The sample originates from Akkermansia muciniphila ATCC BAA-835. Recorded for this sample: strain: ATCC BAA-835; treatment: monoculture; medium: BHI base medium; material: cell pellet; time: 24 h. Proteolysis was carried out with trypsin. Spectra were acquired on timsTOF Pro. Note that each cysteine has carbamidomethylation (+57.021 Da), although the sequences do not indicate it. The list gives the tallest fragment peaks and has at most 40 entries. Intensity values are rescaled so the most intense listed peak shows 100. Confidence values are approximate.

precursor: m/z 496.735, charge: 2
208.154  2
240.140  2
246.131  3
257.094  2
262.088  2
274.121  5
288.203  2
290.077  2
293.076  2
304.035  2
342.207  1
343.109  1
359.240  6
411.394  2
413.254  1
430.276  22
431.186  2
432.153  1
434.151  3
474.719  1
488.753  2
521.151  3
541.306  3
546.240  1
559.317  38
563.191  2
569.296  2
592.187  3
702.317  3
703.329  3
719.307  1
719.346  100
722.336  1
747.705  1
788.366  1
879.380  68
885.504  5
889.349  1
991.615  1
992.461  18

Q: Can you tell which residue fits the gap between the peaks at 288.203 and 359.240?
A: For a gap of 71.037, the match is alanine (A), with residue mass 71.037.

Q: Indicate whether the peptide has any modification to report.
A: No modifications to list.

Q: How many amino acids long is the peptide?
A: It has 8 residues.

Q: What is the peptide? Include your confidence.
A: LCCEAALR (confident, 99%)

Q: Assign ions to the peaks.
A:
  246.13 a2
  274.12 b2
  288.20 y2
  359.24 y3
  413.25 y4-NH3
  430.28 y4
  431.19 y7-H2O(2+)
  432.15 int(CEAA)
  434.15 b3
  541.31 y5-H2O
  559.32 y5
  563.19 b4
  702.32 y6-NH3
  719.35 y6
  879.38 y7
  992.46 prec

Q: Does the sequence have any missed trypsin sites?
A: Zero missed sites.

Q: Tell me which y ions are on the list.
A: y2, y3, y4, y5, y6 and y7.

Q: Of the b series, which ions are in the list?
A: b2, b3 and b4.